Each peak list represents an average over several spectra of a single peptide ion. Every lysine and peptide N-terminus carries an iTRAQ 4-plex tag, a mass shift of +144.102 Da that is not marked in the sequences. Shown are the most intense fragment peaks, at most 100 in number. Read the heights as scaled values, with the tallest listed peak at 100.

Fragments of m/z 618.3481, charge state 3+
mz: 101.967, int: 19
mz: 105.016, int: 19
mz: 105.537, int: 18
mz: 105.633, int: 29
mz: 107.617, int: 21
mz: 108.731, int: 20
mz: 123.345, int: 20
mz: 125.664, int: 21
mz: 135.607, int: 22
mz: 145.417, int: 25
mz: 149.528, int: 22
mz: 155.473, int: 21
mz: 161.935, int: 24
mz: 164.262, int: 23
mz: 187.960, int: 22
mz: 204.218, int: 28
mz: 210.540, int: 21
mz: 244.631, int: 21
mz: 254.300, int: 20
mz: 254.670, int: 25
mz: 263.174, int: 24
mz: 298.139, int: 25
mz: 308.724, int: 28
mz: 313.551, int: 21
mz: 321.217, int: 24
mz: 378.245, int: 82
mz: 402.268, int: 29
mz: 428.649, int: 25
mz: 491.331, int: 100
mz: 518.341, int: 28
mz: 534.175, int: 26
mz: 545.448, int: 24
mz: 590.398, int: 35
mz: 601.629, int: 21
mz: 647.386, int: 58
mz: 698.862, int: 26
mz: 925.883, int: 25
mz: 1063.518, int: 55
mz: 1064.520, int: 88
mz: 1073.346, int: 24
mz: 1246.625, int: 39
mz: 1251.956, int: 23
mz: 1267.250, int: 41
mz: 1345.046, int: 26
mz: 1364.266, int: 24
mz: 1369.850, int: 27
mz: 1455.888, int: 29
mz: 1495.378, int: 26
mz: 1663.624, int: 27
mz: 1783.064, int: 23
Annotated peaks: 378.245 -> y(2) | 491.331 -> y(3) | 590.398 -> y(4) | 518.341 -> b(3) | 647.386 -> b(4) | 1063.518 -> b(7)
Best match: LFLEWDDLSVISK (confident)
Modifications: only the fixed ones
Calculated mass: 1852.0226 Da
Intensity explained: 24%

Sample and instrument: Sample from Plasmodium falciparum. Fragment ions were generated by HCD.